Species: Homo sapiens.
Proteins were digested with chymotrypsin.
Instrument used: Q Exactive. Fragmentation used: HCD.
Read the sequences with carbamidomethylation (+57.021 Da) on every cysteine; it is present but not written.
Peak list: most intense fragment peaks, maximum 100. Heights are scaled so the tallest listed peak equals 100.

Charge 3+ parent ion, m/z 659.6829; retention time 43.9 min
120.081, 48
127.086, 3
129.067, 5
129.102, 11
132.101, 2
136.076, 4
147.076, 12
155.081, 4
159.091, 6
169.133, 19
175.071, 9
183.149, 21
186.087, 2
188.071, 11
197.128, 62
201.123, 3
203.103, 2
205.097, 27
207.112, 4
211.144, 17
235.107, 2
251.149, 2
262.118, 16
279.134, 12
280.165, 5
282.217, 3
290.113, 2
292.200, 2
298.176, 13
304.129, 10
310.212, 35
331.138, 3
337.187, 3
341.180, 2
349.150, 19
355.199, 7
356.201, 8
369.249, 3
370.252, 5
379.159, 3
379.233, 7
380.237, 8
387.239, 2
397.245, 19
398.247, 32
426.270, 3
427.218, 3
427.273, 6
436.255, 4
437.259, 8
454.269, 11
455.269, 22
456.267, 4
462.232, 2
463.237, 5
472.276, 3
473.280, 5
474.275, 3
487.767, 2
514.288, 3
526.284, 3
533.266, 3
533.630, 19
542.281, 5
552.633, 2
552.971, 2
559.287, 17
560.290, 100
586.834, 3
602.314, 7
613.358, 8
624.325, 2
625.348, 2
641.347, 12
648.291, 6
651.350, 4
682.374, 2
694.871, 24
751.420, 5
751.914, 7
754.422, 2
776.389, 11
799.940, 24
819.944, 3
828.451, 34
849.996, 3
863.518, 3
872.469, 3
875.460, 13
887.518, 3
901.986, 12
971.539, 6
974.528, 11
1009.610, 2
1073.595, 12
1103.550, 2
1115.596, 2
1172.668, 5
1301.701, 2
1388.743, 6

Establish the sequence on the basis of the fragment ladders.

For precursor m/z 659.6829 and charge 3+: neutral mass 1976.027 Da.

Starting from water plus a proton (19.018), the y series reads from the C-terminus:
y1 147.076: +128.058 = Q
y 533.266: +386.190 = an unresolved gap
y 648.291: +115.025 = D
y 776.389: +128.098 = K
y 875.460: +99.071 = V
y 974.528: +99.068 = V
y 1073.595: +99.067 = V
y 1172.668: +99.073 = V
y 1301.701: +129.033 = E
y 1388.743: +87.042 = S
From the last y ion to the whole peptide (MH+): 588.29 = an unresolved gap

The b ions, taken from the N-terminus, build up from a proton (1.007):
b2 175.071: +174.064 = perhaps S + S
b4 379.159: +204.088 = possibly F + G

Joining the ladders at b 379.159 and y 1388.743: 210.14 = possibly L/I + P

Sequence with mass gaps: [174.064][204.088][210.14]SEVVVVKD[386.190]Q.

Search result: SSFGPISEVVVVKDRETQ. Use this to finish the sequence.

SS weighs 174.064, for the gap of 174.064.
FG weighs 204.090, for the gap of 204.088.
PI weighs 210.137, for the gap of 210.14.
RET weighs 386.191, for the gap of 386.190.
The whole peptide comes to 1976.021 Da, against 1976.027 measured.

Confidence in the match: almost certain
Fragment annotation:
mz,ion
120.081,imm F
129.067,y1-H2O
147.076,y1
175.071,b2
280.165,int PIS-H2O
298.176,int PIS
304.129,b3-H2O
355.199,int GPIS
379.159,b4
427.218,int PISE
487.767,y8 2+
526.284,int PISEV
533.266,y4
552.633,y15 3+
552.971,y15 3+ iso1
586.834,y10 2+
648.291,y5
651.350,y11 2+
694.871,y12 2+
751.420,y13 2+
776.389,y6
799.940,y14 2+
819.944,y15-NH3 2+
828.451,y15 2+
875.460,y7
901.986,y16 2+
974.528,y8
1073.595,y9
1172.668,y10
1301.701,y11
1388.743,y12